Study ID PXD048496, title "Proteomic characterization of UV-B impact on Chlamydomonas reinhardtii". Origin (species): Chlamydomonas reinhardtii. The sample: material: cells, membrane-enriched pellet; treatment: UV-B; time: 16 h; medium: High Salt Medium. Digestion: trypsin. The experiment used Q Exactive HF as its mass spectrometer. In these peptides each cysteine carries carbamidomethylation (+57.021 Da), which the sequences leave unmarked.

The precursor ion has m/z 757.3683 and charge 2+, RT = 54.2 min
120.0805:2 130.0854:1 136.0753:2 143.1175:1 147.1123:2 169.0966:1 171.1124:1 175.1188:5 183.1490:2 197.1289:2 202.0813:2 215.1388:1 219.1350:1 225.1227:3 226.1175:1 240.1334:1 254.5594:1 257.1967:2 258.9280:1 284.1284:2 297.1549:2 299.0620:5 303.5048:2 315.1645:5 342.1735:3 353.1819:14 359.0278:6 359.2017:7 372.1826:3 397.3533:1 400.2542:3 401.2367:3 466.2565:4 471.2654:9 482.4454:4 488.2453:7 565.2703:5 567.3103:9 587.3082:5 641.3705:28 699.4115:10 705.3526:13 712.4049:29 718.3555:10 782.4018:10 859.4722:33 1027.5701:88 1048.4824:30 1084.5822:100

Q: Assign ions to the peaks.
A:
- y9, 1048.4824
- b3, 353.1819
- y6, 718.3555
- b5, 567.3103
- y4, 488.2453
- y3, 359.2017
- y1, 175.1188
- y5, 587.3082
- y3-NH3, 342.1735
- b2, 225.1227
- a2, 197.1289

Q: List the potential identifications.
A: [Gln->pyro-Glu]-QLQLTNDMVEPSR - very high, 99%
Looks chimeric with: ISGGLGPAFAGLGPAAR (2+, m/z 756.42): b4 315.1645, y5 471.2654, y7 641.3705, y8 712.4049, y9 859.4722, y11 1027.5701, y12 1084.5822